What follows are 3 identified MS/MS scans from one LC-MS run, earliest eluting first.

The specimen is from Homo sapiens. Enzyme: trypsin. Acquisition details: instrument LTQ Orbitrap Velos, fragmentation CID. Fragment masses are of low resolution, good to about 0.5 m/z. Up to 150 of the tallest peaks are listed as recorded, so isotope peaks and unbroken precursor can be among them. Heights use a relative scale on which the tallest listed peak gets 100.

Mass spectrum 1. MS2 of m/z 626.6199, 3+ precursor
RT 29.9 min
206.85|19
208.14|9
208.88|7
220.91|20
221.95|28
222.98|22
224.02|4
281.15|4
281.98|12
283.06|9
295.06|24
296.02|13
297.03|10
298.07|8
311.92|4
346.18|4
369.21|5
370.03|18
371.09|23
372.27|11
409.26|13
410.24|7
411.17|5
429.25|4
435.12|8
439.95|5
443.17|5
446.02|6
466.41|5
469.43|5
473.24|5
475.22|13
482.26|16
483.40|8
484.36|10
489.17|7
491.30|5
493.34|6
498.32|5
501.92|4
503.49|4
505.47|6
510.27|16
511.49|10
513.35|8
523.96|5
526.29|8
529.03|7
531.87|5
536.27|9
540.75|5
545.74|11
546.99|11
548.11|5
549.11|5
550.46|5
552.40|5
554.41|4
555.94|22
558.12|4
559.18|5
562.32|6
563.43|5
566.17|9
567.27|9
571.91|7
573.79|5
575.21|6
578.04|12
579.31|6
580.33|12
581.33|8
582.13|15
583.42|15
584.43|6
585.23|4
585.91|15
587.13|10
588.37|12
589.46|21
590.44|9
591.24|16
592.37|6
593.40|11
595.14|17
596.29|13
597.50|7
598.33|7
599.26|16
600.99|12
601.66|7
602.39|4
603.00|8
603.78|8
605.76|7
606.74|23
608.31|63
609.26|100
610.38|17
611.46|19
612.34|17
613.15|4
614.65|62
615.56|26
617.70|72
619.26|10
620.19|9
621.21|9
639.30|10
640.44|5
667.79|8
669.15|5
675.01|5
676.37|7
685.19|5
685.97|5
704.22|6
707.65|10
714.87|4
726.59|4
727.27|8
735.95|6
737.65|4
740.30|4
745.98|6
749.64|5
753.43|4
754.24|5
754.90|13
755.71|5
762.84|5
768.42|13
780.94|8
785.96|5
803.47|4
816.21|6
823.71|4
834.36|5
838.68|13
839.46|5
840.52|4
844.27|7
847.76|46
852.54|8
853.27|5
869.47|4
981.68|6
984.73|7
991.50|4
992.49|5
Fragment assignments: y(3)+ = 409.26, y(4)+ = 510.27, y(5)+ = 639.30, y(6)+ = 768.42, y(7)+ = 869.47, y(10)++ = 585.91, y(15)++ = 847.76, b(4)+ = 371.09, b(6)+ = 609.26, b(11)++ = 555.94, b(16)++ = 852.54, b(6)-H2O+ = 591.24, b(6)-H2O+ M+1 = 592.37, b(6)+ M+1 = 610.38, y(5)+ M+1 = 640.44
Candidate peptides:
* [Acetyl]-AASVHTVGEDTEETPHR (confidence 85%)
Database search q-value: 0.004; Taxon: Homo sapiens; Residues the ladder does not order: A1-A2, S3-V4, H5-T6, G8-D10, P15-H16

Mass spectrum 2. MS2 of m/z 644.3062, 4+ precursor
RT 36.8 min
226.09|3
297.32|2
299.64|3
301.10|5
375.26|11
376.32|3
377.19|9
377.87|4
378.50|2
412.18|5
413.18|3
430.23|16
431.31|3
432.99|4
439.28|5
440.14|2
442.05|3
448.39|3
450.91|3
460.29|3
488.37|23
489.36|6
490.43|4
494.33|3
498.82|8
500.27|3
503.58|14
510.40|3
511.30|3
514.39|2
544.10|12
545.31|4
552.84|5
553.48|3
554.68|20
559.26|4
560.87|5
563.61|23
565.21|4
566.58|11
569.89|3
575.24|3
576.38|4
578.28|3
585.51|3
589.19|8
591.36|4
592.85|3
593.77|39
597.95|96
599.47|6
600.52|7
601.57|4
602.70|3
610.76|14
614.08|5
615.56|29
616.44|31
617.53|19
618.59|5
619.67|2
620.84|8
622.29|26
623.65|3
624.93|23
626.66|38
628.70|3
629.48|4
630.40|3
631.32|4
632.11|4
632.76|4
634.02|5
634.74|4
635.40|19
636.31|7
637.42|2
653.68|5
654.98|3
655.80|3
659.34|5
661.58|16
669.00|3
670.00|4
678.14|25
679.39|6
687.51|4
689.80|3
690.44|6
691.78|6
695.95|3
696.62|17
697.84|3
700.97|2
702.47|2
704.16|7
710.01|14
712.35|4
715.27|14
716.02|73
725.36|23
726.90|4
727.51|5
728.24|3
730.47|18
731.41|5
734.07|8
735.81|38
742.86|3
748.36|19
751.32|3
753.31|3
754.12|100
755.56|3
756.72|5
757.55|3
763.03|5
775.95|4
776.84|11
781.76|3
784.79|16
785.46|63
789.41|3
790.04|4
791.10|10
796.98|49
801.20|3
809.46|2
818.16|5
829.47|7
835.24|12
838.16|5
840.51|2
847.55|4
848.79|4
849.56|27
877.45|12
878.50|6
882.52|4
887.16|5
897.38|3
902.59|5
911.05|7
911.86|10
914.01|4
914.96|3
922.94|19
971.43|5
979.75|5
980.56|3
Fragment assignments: y(3)+ = 375.26, y(4)+ = 488.37, y(5)+ = 616.44, y(7)+ = 882.52, y(8)++ = 498.82, y(9)++ = 563.61, y(12)++ = 735.81, y(13)++ = 785.46, y(14)++ = 849.56, y(15)++ = 922.94, y(16)+++ = 661.58, y(17)+++ = 716.02, y(18)+++ = 754.12, y(19)+++ = 796.98, y(20)+++ = 835.24, b(4)+ = 430.23, b(6)+ = 730.47, b(7)+ = 877.45, b(8)++ = 503.58, b(10)++ = 610.76, b(12)++ = 725.36, b(15)++ = 911.86, b(17)+++ = 696.62, y(3)+ M+1 = 376.32, b(4)+ M+1 = 431.31, y(4)+ M+1 = 489.36, b(6)+ M+1 = 731.41, b(7)+ M+1 = 878.50
Candidate peptides:
* ADKDYHFKVDN[Deamidated]DENEHQLSLR (confidence 90%)
* ADKDYHFKVDNDENEHQLSLR isolated at M+1 (confidence 5%)
Taxon: Homo sapiens; Residues the ladder does not order: N11-D12, S19-R21

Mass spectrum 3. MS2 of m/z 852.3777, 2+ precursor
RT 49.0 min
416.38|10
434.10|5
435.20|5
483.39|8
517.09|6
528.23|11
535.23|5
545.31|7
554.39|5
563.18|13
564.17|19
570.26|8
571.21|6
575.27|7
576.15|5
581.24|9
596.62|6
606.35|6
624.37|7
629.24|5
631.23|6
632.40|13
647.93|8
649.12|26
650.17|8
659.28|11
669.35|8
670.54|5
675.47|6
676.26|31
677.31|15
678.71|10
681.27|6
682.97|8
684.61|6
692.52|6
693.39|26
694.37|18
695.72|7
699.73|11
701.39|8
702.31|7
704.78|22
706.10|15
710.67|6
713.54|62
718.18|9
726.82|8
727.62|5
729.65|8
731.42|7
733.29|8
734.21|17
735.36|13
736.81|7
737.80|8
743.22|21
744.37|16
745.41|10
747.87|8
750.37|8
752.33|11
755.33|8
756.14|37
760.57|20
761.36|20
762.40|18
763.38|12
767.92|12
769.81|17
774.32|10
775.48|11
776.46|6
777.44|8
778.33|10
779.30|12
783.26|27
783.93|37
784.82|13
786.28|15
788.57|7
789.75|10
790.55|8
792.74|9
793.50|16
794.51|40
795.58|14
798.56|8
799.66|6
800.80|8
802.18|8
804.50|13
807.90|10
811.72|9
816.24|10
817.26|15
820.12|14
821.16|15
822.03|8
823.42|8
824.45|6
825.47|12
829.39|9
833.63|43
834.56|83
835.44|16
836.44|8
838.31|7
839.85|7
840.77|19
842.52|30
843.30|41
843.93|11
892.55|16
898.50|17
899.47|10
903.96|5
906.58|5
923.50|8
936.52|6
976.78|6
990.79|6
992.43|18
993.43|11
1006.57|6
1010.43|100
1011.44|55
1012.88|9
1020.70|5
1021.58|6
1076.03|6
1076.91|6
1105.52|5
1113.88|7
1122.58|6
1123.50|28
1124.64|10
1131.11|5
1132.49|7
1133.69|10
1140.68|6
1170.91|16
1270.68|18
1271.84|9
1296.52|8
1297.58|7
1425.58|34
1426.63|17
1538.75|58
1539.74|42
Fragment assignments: y(5)+ = 693.39, y(6)+ = 794.51, y(7)+ = 923.50, y(8)+ = 1010.43, y(9)+ = 1123.50, y(10)+ = 1270.68, y(11)++ = 701.39, b(4)+ = 434.10, b(5)+ = 581.24, b(11)+ = 1296.52, b(12)+ = 1425.58, b(12)++ = 713.54, b(13)+ = 1538.75, y(8)-H2O+ = 992.43, y(9)-H2O+ = 1105.52, b(5)-H2O+ = 563.18, b(5)-NH3+ = 564.17, b(6)-H2O+ = 676.26, precursor-H2O++ = 843.30, y(6)+ M+1 = 795.58, y(9)+ M+1 = 1124.64, y(10)+ M+1 = 1271.84, b(11)+ M+1 = 1297.58, b(12)+ M+1 = 1426.63, b(13)+ M+1 = 1539.74
Candidate peptides:
* SNTMFISETEREIM[Oxidation] (confidence 99%)
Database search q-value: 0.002; Taxon: Homo sapiens; Residues the ladder does not order: S1-T3, E10-R11